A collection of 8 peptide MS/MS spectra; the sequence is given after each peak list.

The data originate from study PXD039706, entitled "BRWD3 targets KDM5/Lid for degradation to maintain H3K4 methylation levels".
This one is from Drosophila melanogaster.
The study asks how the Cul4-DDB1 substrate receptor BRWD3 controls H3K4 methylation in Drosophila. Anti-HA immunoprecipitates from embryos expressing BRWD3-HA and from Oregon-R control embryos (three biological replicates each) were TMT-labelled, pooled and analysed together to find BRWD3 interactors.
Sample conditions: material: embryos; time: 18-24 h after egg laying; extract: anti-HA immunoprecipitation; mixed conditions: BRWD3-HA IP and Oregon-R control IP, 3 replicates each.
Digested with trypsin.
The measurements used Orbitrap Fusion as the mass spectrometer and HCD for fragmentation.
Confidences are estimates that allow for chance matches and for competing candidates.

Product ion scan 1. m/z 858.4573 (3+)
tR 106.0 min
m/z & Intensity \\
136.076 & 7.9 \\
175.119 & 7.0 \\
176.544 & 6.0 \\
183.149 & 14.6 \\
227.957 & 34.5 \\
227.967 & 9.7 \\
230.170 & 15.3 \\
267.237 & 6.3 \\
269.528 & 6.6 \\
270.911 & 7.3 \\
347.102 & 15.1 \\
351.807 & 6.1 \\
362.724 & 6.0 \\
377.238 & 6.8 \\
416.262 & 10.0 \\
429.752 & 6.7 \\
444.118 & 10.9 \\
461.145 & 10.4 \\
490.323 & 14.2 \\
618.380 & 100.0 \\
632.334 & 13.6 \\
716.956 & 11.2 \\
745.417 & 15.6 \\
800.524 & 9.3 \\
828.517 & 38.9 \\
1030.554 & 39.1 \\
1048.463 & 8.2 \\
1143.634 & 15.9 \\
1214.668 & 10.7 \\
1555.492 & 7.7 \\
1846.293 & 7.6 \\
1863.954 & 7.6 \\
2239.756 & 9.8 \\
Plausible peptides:
- [TMT6plex]-FLQPIGQC[Carbamidomethyl]DAALGDLLSELQR - almost certain
Explained peaks:
y1: 175.119
tag ion: 230.170
int(C[Carbamidomethyl]DA): 347.102
b1: 377.238
y3: 416.262
y7 2+: 429.752
int(GQC[Carbamidomethyl]D): 461.145
b2: 490.323
b3: 618.380
y5: 632.334
y6: 745.417
a5: 800.524
b5: 828.517
y9: 1030.554
y10: 1143.634
y11: 1214.668

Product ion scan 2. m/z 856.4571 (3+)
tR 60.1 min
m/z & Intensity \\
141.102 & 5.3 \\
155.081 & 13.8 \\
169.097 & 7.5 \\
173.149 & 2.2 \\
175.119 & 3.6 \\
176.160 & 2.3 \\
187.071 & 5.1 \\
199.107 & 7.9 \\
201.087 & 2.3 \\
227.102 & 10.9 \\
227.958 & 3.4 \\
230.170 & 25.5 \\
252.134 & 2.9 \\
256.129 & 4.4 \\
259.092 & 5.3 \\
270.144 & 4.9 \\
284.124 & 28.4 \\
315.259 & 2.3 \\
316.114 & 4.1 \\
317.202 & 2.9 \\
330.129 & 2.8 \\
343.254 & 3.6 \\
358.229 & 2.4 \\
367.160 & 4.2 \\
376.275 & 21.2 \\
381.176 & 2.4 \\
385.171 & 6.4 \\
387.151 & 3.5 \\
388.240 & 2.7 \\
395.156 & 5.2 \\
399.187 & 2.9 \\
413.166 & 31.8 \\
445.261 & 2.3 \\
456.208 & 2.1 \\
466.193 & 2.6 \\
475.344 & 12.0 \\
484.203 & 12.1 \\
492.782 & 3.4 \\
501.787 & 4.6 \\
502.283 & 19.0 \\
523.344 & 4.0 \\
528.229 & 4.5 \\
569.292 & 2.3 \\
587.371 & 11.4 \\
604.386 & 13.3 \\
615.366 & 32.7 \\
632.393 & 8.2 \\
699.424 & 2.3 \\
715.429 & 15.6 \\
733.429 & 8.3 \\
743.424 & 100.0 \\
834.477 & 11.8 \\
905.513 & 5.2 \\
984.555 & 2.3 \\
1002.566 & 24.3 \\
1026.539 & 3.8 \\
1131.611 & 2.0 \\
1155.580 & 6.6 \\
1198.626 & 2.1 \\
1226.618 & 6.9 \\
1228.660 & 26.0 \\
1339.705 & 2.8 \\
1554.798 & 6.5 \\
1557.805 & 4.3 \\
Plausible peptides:
- [TMT6plex]-SAGGLQPGEEALPEPATEEVK[TMT6plex] - almost certain
Explained peaks:
int(PA-CO): 141.102
int(PG): 155.081
int(PA): 169.097
int(GE): 187.071
int(PE-CO): 199.107
int(EA): 201.087
int(PE): 227.102
tag ion: 230.170
int(PAT-H2O): 252.134
int(EE): 259.092
int(PAT): 270.144
int(PGE): 284.124
int(GEE): 316.114
b1: 317.202
int(EEA): 330.129
y1: 376.275
int(GEEA): 387.151
b2: 388.240
int(EPAT): 399.187
int(PGEE): 413.166
b3: 445.261
y2: 475.344
int(PGEEA): 484.203
y7-H2O 2+: 492.782
y7 2+: 501.787
b4: 502.283
int(PATEE): 528.229
a5: 587.371
y3: 604.386
b5: 615.366
a6: 715.429
y4: 733.429
b6: 743.424
y5: 834.477
y6: 905.513
y7-H2O: 984.555
y7: 1002.566
b9: 1026.539
y8: 1131.611
b10: 1155.580
a11: 1198.626
b11: 1226.618
y9: 1228.660
b12: 1339.705

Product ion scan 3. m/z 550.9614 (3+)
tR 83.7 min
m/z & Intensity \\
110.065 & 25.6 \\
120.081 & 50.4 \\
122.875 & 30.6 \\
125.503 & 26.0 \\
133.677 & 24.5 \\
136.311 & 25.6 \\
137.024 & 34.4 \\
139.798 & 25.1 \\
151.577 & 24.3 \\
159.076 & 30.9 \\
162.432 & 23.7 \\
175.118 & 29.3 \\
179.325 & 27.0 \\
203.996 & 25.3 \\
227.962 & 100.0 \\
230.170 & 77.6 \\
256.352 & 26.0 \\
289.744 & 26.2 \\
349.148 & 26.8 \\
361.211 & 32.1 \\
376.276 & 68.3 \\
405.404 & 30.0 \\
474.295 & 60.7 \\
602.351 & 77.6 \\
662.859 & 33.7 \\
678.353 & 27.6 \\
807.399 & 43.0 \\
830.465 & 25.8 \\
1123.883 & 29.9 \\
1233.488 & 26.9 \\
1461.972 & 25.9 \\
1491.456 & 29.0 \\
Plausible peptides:
- [TMT6plex]-MLQIEEEFVQR - almost certain
Explained peaks:
F immonium: 120.081
y1: 175.118
tag ion: 230.170
b1: 361.211
b2: 474.295
b3: 602.351
y5: 678.353
y6: 807.399

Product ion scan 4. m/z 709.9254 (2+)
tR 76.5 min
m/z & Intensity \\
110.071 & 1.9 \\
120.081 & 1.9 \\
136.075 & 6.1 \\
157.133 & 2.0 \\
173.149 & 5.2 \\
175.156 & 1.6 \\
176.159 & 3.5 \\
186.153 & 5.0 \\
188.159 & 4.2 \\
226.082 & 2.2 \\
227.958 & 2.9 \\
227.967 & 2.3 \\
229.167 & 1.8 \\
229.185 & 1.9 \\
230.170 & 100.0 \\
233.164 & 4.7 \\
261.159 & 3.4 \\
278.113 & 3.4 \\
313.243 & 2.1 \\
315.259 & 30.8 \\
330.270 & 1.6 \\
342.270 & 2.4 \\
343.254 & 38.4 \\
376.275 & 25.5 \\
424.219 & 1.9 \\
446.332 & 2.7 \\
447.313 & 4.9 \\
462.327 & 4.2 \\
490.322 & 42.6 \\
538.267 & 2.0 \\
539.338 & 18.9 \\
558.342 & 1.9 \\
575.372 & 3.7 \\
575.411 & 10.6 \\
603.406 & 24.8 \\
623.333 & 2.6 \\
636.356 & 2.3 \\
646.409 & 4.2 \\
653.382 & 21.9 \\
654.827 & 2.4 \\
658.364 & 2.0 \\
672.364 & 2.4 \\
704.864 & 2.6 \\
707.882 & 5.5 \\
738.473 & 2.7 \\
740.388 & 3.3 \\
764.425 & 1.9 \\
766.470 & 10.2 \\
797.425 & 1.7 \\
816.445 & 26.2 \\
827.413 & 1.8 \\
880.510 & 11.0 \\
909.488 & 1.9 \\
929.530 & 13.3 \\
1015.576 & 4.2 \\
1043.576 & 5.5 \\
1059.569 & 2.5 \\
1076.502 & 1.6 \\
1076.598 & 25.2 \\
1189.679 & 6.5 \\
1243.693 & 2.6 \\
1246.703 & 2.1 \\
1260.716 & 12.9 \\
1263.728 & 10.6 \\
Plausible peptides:
- [TMT6plex]-IFIYNYK[TMT6plex] - almost certain
Explained peaks:
F immonium: 120.081
Y immonium: 136.075
tag ion: 230.170
int(FI-CO): 233.164
int(FI): 261.159
int(YN): 278.113
a1: 315.259
b1: 343.254
y1: 376.275
int(FIY): 424.219
a2: 462.327
b2: 490.322
int(FIYN): 538.267
y2: 539.338
a3: 575.411
b3: 603.406
y3-NH3: 636.356
y3: 653.382
a4: 738.473
b4: 766.470
y4: 816.445
b5: 880.510
y5: 929.530
a6: 1015.576
b6: 1043.576
y6-NH3: 1059.569
y6: 1076.598

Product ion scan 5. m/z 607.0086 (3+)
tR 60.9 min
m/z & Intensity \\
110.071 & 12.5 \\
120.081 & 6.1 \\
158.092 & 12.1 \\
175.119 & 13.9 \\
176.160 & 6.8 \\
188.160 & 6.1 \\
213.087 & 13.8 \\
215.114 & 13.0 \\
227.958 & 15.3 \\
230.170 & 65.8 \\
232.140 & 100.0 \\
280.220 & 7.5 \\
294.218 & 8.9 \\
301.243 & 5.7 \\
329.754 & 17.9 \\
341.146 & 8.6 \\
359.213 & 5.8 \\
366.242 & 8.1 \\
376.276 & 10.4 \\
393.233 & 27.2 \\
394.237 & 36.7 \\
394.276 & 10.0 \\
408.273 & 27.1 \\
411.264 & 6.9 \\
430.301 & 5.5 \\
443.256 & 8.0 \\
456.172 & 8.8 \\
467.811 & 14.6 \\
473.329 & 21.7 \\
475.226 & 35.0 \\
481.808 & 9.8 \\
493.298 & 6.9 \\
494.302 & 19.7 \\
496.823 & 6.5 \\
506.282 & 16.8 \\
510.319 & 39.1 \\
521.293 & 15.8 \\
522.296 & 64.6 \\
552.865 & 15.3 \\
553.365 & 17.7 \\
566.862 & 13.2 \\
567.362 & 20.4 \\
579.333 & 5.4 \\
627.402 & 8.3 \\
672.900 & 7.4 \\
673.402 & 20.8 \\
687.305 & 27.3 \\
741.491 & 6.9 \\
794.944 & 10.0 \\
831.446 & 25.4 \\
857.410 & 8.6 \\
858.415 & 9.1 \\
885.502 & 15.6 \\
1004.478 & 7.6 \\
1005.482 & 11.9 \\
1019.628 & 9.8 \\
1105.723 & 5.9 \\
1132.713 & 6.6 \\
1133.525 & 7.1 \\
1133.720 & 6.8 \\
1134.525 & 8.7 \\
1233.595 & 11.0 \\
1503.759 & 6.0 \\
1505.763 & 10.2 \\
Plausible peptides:
- [TMT6plex]-K[TMT6plex]VEFGLPDQDGR - almost certain
Explained peaks:
F immonium: 120.081
y1-NH3: 158.092
y1: 175.119
y2-NH3: 215.114
tag ion: 230.170
y2: 232.140
b1 2+: 294.218
int(PDQ): 341.146
b3 2+: 408.273
int(PDQD): 456.172
y4: 475.226
b4 2+: 481.808
b5 2+: 510.319
b6 2+: 566.862
b8 2+: 672.900
y6: 687.305
y8: 857.410
y8 isotope: 858.415
y9: 1004.478
b5: 1019.628
b6: 1132.713
y10: 1133.525
b6 isotope: 1133.720
y10 isotope: 1134.525

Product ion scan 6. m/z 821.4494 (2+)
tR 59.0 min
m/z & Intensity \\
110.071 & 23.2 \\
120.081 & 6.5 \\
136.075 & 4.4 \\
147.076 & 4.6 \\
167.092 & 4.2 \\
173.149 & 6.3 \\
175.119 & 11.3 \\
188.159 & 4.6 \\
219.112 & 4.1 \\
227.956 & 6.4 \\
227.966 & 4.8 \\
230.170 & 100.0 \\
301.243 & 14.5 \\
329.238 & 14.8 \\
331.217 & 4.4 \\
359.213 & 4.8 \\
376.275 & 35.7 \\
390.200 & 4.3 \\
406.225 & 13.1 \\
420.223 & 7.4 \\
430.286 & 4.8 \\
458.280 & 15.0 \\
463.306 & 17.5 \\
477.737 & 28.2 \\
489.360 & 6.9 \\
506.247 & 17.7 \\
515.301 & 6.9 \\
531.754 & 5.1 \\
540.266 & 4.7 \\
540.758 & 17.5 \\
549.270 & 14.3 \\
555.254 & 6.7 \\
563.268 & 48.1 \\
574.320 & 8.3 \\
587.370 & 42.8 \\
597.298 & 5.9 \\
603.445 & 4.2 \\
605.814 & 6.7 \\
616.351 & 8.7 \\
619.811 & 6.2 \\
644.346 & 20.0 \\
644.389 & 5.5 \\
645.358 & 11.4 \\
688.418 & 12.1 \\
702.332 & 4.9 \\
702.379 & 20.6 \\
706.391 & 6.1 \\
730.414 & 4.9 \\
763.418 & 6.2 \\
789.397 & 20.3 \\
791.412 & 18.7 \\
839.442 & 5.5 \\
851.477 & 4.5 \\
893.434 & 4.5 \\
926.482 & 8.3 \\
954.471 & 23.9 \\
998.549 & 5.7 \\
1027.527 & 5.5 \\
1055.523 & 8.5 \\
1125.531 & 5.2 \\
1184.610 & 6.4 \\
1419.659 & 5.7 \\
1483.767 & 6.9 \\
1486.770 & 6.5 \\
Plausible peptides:
- [TMT6plex]-VEGEFYTPNK[TMT6plex] - almost certain
Explained peaks:
F immonium: 120.081
Y immonium: 136.075
tag ion: 230.170
a1: 301.243
b1: 329.238
y1: 376.275
a2: 430.286
b2: 458.280
b3: 515.301
y3: 587.370
a4: 616.351
b4: 644.346
y4: 688.418
a5: 763.418
b5: 791.412
y5: 851.477
a6: 926.482
b6: 954.471
y6: 998.549
a7: 1027.527
b7: 1055.523
y8: 1184.610

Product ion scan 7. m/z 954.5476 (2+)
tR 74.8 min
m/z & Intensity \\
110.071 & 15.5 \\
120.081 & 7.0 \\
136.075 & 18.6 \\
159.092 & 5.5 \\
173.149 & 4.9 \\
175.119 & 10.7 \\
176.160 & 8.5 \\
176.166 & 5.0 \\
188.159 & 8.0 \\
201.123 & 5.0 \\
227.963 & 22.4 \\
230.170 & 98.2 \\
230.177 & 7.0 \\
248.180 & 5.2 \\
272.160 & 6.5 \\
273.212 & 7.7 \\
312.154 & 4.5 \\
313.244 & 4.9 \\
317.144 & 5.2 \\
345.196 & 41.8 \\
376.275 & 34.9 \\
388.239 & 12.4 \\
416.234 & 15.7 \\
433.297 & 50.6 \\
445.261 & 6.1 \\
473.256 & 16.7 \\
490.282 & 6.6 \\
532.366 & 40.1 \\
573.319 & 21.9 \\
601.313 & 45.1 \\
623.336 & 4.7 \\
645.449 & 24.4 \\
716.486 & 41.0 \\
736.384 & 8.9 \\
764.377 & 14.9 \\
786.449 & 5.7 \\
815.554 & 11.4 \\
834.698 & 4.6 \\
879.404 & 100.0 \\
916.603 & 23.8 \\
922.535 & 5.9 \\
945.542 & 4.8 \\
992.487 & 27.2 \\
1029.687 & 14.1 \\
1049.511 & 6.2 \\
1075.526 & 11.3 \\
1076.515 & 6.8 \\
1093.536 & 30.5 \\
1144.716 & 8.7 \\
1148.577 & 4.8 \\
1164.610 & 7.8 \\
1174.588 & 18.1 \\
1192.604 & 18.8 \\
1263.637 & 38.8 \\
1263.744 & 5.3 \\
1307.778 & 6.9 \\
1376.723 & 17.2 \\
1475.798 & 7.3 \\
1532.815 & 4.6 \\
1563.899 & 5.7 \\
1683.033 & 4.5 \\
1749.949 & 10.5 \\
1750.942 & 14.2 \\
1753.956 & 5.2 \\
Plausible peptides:
- [TMT6plex]-DAGQYDITVAIVGK[TMT6plex] - almost certain
Explained peaks:
Y immonium: 136.075
int(TV): 201.123
tag ion: 230.170
int(TVA): 272.160
b1: 345.196
y1: 376.275
a2: 388.239
b2: 416.234
y2: 433.297
a3: 445.261
b3: 473.256
y3: 532.366
a4: 573.319
b4: 601.313
y4: 645.449
y5: 716.486
a5: 736.384
b5: 764.377
y6: 815.554
b6: 879.404
y7: 916.603
prec-H2O 2+: 945.542
b7: 992.487
y8: 1029.687
b8-H2O: 1075.526
b8-NH3: 1076.515
b8: 1093.536
y9: 1144.716
a9: 1164.610
b9-H2O: 1174.588
b9: 1192.604
b10: 1263.637
y10: 1307.778
b11: 1376.723
b12: 1475.798
b13: 1532.815
y13: 1563.899

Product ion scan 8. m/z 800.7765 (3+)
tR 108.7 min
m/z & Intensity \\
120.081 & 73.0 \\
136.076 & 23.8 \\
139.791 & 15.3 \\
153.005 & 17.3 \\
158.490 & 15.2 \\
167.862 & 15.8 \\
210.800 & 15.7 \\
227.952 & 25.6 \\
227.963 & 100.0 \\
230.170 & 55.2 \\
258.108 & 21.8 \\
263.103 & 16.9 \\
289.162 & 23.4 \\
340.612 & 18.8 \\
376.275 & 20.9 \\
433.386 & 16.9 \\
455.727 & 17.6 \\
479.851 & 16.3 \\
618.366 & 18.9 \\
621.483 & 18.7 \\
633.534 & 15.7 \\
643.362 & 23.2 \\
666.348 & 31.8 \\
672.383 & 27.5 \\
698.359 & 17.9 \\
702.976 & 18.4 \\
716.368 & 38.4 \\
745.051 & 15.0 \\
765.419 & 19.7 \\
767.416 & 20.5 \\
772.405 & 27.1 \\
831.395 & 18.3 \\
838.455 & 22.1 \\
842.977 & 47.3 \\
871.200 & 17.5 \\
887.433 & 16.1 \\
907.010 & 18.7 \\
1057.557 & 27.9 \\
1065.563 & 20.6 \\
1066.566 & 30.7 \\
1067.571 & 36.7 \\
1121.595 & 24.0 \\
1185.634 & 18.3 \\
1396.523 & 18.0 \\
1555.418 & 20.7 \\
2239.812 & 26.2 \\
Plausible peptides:
- [TMT6plex]-NLADEVK[TMT6plex]DLLDQIGEGGR - highly likely
Explained peaks:
tag ion: 230.170
y3: 289.162
b4: 643.362
b8 2+: 672.383
y7-H2O: 698.359
y7: 716.368
b5: 772.405
y8: 831.395
b11 2+: 842.977
b12 2+: 907.010
y10: 1057.557